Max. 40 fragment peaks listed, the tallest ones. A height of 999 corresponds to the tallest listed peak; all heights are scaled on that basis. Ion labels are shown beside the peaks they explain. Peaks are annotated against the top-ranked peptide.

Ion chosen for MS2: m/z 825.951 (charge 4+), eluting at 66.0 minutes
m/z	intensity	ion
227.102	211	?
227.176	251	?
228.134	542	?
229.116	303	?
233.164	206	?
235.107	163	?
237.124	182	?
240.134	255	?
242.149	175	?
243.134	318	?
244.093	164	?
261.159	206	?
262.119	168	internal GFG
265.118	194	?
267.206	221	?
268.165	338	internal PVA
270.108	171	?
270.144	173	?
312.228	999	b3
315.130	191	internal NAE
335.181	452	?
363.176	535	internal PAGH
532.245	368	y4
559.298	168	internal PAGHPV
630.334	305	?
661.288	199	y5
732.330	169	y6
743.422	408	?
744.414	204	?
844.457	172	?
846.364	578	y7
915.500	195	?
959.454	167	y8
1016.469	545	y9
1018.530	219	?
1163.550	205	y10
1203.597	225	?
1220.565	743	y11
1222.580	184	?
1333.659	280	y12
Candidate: VVIIPAGHPVAITASSNLNLLGFGINAENNER
Confidence in the match: good, 90%
Formula: C146H238N42O45
Monoisotopic mass: 3299.7626 Da
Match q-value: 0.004
Measured neutral mass: 3299.775 Da
Specificity: one end was not made by the enzyme
Order taken from the database: V1-I3, I4-L20, N29-R32

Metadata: Protease used: trypsin. Fragmentation = HCD.